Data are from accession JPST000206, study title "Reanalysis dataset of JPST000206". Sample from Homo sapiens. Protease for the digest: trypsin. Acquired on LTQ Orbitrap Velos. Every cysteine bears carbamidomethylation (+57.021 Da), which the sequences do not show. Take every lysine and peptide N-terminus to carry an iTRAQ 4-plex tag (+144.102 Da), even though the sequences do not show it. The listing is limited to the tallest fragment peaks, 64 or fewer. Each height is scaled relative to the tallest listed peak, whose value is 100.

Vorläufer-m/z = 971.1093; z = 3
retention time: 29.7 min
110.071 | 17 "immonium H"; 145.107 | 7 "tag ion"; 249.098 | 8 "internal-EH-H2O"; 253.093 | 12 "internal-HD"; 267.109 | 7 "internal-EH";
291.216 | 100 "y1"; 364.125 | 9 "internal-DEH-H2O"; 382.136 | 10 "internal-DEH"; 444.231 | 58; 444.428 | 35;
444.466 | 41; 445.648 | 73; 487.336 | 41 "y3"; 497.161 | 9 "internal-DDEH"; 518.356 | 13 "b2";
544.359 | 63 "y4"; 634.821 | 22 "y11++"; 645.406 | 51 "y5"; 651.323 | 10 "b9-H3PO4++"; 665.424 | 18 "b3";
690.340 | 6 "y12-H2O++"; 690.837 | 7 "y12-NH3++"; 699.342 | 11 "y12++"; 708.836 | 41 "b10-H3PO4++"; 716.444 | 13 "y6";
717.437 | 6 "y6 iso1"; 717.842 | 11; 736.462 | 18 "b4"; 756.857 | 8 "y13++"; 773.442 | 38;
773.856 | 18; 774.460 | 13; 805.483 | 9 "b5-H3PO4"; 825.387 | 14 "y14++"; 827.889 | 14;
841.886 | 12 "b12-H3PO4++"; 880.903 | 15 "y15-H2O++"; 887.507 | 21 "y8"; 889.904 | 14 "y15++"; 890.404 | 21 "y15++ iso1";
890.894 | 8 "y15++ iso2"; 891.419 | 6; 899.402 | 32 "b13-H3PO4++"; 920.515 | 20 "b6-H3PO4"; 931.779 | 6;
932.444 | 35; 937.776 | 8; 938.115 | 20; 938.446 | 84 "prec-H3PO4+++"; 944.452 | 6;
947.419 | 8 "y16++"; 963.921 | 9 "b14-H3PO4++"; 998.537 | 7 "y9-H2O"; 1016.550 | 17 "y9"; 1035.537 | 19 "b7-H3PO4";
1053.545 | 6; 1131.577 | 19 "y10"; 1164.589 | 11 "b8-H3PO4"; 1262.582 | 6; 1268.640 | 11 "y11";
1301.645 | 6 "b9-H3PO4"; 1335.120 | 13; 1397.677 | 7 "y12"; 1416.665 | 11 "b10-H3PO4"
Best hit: TKFAS[+79.9663]DDEHDEHDENGATGPVK (confidence 99%)
Modifications: phosphorylation on S5; Calculated mass: 2910.3034 Da; Mass error: +0.9 ppm; Species: Homo sapiens; Order taken from the database: T1-K2, S5-D6, N15-G16, P20-V21